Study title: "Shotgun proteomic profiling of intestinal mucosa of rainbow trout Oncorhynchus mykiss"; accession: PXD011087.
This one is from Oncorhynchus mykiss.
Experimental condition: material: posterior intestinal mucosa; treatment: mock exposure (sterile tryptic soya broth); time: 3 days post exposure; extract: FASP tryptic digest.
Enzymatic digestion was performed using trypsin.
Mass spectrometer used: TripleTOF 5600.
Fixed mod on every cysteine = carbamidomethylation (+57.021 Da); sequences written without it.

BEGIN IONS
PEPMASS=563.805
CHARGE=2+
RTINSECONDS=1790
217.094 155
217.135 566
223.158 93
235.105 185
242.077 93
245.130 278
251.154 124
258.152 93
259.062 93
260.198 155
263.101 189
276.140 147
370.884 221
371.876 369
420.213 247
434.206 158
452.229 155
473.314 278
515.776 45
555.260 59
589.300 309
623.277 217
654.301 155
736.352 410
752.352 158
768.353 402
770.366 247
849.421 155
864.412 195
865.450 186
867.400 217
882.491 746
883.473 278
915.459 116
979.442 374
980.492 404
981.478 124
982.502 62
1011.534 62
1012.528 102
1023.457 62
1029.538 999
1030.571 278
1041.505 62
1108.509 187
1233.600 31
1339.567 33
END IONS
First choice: PFGNTHNVLK
Probability: 0.99
Close rivals: -
PTMs: none
Share of listed intensity explained: 47%
Bonds covered: 6 of 9
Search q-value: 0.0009
Order not shown by the fragments: G3-H6
Peak assignments: 217.135 (a2), 245.130 (b2), 260.198 (y2), 434.206 (b8^2), 452.229 (internal THNV), 473.314 (y4), 654.301 (b6), 768.353 (b7), 865.450 (y8-NH3), 867.400 (b8), 882.491 (y8), 980.492 (b9), 1011.534 (y9-H2O), 1012.528 (y9-NH3), 1029.538 (y9)